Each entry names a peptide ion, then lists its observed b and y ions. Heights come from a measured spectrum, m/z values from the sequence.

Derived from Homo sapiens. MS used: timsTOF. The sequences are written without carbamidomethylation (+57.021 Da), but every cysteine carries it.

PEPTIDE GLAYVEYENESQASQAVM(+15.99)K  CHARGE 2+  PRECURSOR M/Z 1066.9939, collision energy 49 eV
242.15	494	b3
294.15	589	y2
393.22	568	y3
405.21	631	b4
464.25	568	y4
504.28	999	b5
592.31	641	y5
633.32	673	b6
679.34	683	y6
750.38	683	y7
796.39	620	b7
878.44	704	y8
925.43	463	b8
965.47	421	y9
1168.52	820	b10

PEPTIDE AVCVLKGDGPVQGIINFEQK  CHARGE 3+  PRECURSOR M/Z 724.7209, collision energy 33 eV
275.17	161	y2
331.14	412	b3
404.21	112	y3
430.21	282	b4
446.25	390	y7^2
450.73	273	b9^2
474.76	363	y8^2
499.26	435	b10^2
538.79	264	y9^2
543.30	242	b5
551.28	237	y4
612.82	260	b12^2
636.85	251	y11^2
641.33	264	b13^2
665.33	999	y5
665.36	470	y12^2
728.41	166	b7
754.42	426	b15^2
778.41	645	y6
815.43	327	y15^2
843.44	49	b8
871.98	251	y16^2
891.49	233	y7
900.46	372	b9
921.51	354	y17^2
948.51	672	y8
949.50	260	b18^2
997.51	264	b10
1001.52	623	y18^2
1076.57	448	y9
1096.58	45	b11
1175.64	143	y10
1224.64	193	b12
1281.66	417	b13

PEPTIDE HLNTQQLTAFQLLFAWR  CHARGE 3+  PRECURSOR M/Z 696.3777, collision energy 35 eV
432.24	420	y3
466.24	479	b4
467.27	603	y7^2
468.75	999	b8^2
504.27	698	b9^2
579.30	715	y4
594.30	538	b5
692.39	473	y5
698.37	254	b12^2
722.36	260	b6
805.47	260	y6
835.44	650	b7
933.53	284	y7
1007.53	130	b9
1080.60	248	y8
1151.64	355	y9
1154.60	290	b10
1252.68	426	y10

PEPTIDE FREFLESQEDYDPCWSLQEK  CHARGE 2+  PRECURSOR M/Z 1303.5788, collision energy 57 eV
404.21	494	y3
604.33	473	y5
693.37	601	b5
790.41	999	y6
822.41	344	b6
1047.49	473	y8
1281.57	741	b10

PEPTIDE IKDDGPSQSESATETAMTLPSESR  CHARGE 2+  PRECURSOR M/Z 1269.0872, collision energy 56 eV
472.24	910	b4
575.28	343	y5
713.35	835	b7
789.41	328	y7
1057.48	432	b10
1092.54	999	y10

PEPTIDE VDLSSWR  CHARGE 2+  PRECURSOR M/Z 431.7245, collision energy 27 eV
361.20	73	y2
448.23	324	y3
535.26	483	y4
648.35	364	y5
763.37	999	y6

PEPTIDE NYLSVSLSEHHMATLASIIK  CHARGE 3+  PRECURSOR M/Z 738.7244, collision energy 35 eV
278.11	983	b2
373.28	223	y3
391.20	614	b3
460.31	429	y4
478.23	396	b4
542.81	999	y10^2
611.34	516	y11^2
664.33	239	b6
719.38	489	y13^2
745.48	662	y7
775.92	798	y14^2
816.52	402	y8
819.44	777	y15^2
868.97	391	y16^2
912.49	679	y17^2
921.45	331	b17^2
947.56	310	y9
969.03	939	y18^2
1050.56	402	y19^2
1084.62	293	y10

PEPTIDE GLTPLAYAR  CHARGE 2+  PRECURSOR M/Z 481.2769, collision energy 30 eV
246.16	545	y2
409.22	348	y3
480.26	732	y4
593.34	212	y5
690.39	999	y6
716.40	459	b7
791.44	267	y7

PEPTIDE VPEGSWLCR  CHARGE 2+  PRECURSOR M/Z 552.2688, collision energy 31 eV
335.15	519	y2
383.19	280	b4
448.23	719	y3
634.31	224	y4
721.35	416	y5
778.37	999	y6
907.41	687	y7
1004.46	240	y8

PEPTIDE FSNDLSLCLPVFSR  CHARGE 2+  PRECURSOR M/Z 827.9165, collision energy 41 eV
409.22	414	y3
508.29	999	y4
605.34	936	y5
718.42	235	y6
1078.57	248	y9
1246.61	375	b11

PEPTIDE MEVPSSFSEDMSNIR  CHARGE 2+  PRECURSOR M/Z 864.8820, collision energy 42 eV
261.09	669	b2
360.16	730	b3
489.28	539	y4
620.32	999	y5
735.35	573	y6
864.39	417	y7
865.38	990	b8
951.42	573	y8
1098.49	417	y9
1185.52	356	y10
1240.49	374	b11
1272.55	304	y11
1369.61	556	y12

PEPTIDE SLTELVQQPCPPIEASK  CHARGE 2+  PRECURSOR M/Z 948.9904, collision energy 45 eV
431.21	525	b4
643.37	577	b6
644.36	999	y6
741.41	192	y7
771.42	602	b7
899.48	884	b8
998.50	666	y9
1126.56	935	y10
1353.68	577	y12